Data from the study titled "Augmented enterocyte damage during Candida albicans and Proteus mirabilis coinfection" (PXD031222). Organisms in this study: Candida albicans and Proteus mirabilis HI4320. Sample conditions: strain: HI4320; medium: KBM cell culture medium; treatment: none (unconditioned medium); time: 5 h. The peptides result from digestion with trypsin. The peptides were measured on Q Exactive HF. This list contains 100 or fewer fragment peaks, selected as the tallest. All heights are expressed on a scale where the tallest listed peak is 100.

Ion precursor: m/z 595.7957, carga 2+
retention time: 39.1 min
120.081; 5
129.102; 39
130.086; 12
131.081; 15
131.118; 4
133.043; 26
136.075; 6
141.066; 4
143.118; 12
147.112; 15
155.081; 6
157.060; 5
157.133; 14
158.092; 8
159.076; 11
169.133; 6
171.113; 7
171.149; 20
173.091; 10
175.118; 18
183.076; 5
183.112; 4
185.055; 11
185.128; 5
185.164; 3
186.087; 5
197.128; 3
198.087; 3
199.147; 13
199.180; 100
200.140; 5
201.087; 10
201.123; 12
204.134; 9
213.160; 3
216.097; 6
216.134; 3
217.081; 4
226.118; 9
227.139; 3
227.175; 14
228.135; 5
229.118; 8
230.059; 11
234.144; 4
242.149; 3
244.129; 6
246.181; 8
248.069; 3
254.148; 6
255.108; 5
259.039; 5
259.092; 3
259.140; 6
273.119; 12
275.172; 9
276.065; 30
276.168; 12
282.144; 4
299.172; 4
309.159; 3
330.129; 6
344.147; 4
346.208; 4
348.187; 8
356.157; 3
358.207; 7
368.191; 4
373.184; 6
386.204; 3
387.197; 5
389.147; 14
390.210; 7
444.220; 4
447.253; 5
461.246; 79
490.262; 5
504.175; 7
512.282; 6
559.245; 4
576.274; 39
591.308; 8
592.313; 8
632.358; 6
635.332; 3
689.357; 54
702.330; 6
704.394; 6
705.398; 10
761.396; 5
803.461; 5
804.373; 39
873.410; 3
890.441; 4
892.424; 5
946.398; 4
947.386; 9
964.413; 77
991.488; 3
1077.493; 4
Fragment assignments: 175.12 is y1, 276.17 is y2, 390.21 is y3, 461.25 is y4, 576.27 is y5, 689.36 is y6, 964.41 is y8, 1077.49 is y9, 227.18 is b2, 158.09 is y1-NH3, 259.14 is y2-NH3, 373.18 is y3-NH3, 444.22 is y4-NH3, 559.25 is y5-NH3, 946.40 is y8-H2O, 947.39 is y8-NH3, 199.18 is a2, 186.09 is internal AN, 201.12 is internal DL-CO, 229.12 is internal DL, 248.07 is internal C(+57.02)D-CO, 276.07 is internal C(+57.02)D, 344.15 is internal DLD, 389.15 is internal IC(+57.02)D, 504.18 is internal C(+57.02)DLD, 133.04 is Imm-C(cam)
Sequence: LIC(+57.02)DLDANTR
Match probability: 0.99
Mods: carbamidomethylation on C3 | Elemental formula: C48H83N15O18S | Bond coverage: 8 of 9 | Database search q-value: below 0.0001 | Protein's organism: Proteus mirabilis
Likely co-fragmented peptide: SAGGIVLTGSAAGK [z=2] - 147.11 is y1, 159.08 is b2, 204.13 is y2, 216.10 is b3, 273.12 is b4, 275.17 is y3, 346.21 is y4, 386.20 is b5, 490.26 is y6, 591.31 is y7, 704.39 is y8, 803.46 is y9